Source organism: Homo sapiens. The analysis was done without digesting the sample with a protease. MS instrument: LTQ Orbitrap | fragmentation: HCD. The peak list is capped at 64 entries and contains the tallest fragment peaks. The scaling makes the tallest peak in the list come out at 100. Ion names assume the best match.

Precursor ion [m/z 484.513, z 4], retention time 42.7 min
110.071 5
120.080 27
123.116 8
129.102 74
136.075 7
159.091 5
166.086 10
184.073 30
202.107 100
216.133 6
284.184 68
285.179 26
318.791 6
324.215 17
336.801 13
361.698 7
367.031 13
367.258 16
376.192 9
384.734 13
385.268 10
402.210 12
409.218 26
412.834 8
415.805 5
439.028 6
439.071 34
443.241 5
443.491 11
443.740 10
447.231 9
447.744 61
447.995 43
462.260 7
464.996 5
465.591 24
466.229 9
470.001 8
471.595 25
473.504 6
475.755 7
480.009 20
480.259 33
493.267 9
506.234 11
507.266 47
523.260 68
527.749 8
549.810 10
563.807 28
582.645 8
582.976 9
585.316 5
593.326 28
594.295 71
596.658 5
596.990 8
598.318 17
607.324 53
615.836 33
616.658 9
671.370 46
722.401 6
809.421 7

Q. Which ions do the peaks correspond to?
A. 166.086 (y1), 409.218 (y3), 523.260 (y4), 594.295 (y5), 361.698 (y6++), 809.421 (y7), 507.266 (b8++), 563.807 (b9++), 607.324 (b10++), 671.370 (b11++), 471.595 (b12+++), 506.234 (y4-NH3), 598.318 (b10-H2O++), 480.009 (p-H2O++++), 480.259 (p-NH3++++), 120.080 (immonium F), 159.091 (immonium W)

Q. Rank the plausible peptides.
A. {"ATNRRVWELSKANSRF": "almost certain"}

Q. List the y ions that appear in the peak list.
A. y1, y3, y4, y5, y6 and y7.

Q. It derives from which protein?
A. Antithrombin-III (SERPINC1, P01008), residues 75 to 90.